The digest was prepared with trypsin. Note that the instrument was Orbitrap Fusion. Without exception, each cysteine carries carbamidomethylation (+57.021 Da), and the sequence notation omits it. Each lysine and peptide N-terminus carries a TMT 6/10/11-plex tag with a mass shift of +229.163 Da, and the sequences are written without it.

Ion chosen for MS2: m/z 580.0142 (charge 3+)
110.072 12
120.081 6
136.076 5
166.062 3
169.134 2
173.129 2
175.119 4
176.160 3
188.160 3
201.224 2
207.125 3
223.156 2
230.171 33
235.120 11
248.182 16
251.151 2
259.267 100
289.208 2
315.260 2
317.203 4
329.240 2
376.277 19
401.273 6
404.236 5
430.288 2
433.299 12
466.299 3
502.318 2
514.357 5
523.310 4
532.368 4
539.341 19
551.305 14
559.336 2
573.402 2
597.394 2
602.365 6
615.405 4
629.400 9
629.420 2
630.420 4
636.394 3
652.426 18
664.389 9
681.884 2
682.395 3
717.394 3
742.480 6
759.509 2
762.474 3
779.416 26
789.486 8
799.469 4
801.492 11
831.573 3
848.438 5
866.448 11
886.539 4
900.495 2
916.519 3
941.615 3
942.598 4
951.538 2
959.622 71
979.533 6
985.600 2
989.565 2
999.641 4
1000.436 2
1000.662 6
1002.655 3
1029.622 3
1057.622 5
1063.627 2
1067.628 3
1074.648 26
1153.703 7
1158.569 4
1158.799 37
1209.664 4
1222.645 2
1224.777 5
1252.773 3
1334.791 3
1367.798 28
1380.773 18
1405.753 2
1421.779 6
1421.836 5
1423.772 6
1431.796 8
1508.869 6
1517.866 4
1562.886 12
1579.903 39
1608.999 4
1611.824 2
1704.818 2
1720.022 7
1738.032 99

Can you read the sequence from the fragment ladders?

The precursor is at m/z 580.0142, its charge is 3+, and its neutral mass is 1737.021 Da.

y ions, from the C-terminus, starting at water plus a proton (19.018):
y1 376.277: +357.259 = K(+229.16)
y? 759.509: +383.232 = a stretch that the mass alone does not identify
y? 959.622: +200.113 = a gap that may be L/I + S, or T + V (this step gives no order)
y? 1074.648: +115.026 = possibly D
y? 1421.836: +347.188 = a stretch that the mass alone does not identify
Last y -> MH+ (whole peptide): 316.19 = S with the terminal +229.16

b series from the N-terminal end, starting value H+ (1.007):
b1 317.203: +316.196 = S with the terminal +229.16
b2 404.236: +87.033 = S
b3 551.305: +147.069 = F
b4 664.389: +113.084 = L/I
b5 779.416: +115.027 = possibly D
b6 866.448: +87.032 = S
b7 979.533: +113.085 = L/I

From these steps alone: SSFL<gap 115.027>SL<gap 383.232>K. Leu and Ile weigh the same, so both are written L.

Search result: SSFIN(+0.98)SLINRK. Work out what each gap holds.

115.027: N(+0.98), 115.027 by calculation
383.232: INR, 383.228 by calculation
The peptide's calculated mass is 1737.019 Da.

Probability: 99%
Fragment assignments: {"120.081": "immonium F", "230.171": "tag ion", "289.208": "a1", "317.203": "b1", "376.277": "y1", "404.236": "b2", "523.310": "a3", "551.305": "b3", "629.400": "y3-NH3", "636.394": "a4", "664.389": "b4", "681.884": "b10(2+)", "742.480": "y4-NH3", "759.509": "y4", "779.416": "b5", "848.438": "b6-H2O", "866.448": "b6", "941.615": "y6-H2O", "942.598": "y6-NH3", "951.538": "a7", "959.622": "y6", "979.533": "b7", "1057.622": "y7-NH3", "1074.648": "y7", "1421.836": "y10", "1738.032": "parent"}